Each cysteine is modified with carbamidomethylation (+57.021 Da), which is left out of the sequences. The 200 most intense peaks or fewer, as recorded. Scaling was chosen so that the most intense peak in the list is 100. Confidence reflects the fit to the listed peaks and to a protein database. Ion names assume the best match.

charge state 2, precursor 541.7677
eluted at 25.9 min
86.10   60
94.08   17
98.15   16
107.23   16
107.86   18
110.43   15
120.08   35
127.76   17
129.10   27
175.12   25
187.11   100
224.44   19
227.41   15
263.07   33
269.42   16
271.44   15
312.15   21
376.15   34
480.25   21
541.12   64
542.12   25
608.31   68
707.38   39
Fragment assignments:
175.12,y1
480.25,y4
608.31,y5
707.38,y6
263.07,b2
376.15,b3
86.10,imm L/I
Likeliest peptide: M(ox)DLVQYAAR - 0.99
Molecular formula: C46H75N13O15S; Precursor mass error: -1.6 ppm; Intensity explained: 39%; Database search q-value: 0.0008; Protein match: HypA protein (SMACR_02639, A0A8S9A2Q6); Position in protein: 421-429; Measured neutral mass: 1081.521 Da; Order not shown by the fragments: M1-D2, Y6-A8

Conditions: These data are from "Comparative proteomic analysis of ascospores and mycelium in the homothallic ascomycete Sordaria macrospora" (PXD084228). Organism of origin: Sordaria macrospora. Conditions of this sample: genotype: wild type; medium: SWG medium. Digestion was done with trypsin. MS instrument: Q Exactive HF | fragmentation: HCD.